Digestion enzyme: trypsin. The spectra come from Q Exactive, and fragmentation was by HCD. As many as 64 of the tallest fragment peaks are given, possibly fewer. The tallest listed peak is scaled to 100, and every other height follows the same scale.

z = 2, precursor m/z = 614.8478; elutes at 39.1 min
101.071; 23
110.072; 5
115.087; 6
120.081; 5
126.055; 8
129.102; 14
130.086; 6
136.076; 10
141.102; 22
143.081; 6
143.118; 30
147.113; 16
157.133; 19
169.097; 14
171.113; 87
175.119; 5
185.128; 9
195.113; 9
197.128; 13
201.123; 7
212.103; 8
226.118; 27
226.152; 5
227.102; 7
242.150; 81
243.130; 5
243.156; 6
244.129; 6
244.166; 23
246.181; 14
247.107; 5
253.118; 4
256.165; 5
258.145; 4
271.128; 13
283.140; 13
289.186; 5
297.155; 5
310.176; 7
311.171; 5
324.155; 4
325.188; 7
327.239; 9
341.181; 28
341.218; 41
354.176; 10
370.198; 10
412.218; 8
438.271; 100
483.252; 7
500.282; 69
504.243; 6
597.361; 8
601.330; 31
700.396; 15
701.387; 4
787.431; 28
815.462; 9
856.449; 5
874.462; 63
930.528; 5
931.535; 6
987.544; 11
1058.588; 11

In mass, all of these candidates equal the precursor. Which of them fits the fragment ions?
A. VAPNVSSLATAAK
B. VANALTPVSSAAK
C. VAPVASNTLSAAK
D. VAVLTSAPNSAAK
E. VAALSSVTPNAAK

E (VAALSSVTPNAAK). Matched b and y ions by option: 4 for A, 4 for B, 5 for C, 4 for D and 11 for E.

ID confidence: confident, 99%
Matched peaks: 115.087 [int AA-CO], 129.102 [y1-H2O], 130.086 [y1-NH3], 143.081 [int AA], 143.118 [a2], 147.113 [y1], 157.133 [int AL-CO], 171.113 [b2], 185.128 [int AL], 201.123 [y2-NH3], 212.103 [int PN], 242.150 [b3], 256.165 [int AAL], 283.140 [int PNA], 289.186 [y3], 354.176 [int PNAA], 412.218 [int VTPN], 483.252 [y5-NH3], 500.282 [y5], 601.330 [y6], 700.396 [y7], 787.431 [y8], 856.449 [y9-H2O], 874.462 [y9], 987.544 [y10], 1058.588 [y11]